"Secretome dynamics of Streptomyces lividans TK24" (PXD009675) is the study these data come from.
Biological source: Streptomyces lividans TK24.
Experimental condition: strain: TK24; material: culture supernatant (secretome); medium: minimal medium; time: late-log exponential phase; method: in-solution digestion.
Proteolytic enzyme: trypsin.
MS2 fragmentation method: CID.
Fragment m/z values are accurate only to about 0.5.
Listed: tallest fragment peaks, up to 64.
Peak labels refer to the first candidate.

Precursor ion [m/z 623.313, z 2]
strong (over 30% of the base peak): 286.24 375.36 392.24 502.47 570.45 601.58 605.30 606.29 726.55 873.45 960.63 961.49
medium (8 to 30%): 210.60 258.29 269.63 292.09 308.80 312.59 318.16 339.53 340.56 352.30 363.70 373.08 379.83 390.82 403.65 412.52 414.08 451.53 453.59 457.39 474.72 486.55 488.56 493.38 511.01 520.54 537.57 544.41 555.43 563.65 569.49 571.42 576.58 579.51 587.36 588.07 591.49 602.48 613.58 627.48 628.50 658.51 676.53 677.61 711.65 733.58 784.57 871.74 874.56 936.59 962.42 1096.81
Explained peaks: 258.29 a3 | 286.24 b3 | 537.57 y9²⁺ | 570.45 y4 | 571.42 y4+i | 591.49 a6 | 627.48 y5 | 658.51 b7-H2O | 676.53 b7 | 726.55 y6 | 873.45 y7 | 874.56 y7+i | 936.59 b9 | 960.63 y8 | 961.49 y8+i
Likeliest peptide: DGISFVGPYYK
Match probability: 99%
Mods: none | Monoisotopic mass: 1244.6077 Da | Protein: non-specific serine/threonine protein kinase (SLIV_13820, A0ABM5R0Q5) | Protein positions: 521-531 | Species: Streptomyces lividans | Neutral mass: 1244.611 Da | Order not shown by the fragments: D1-G2, P8-Y9, Y10-K11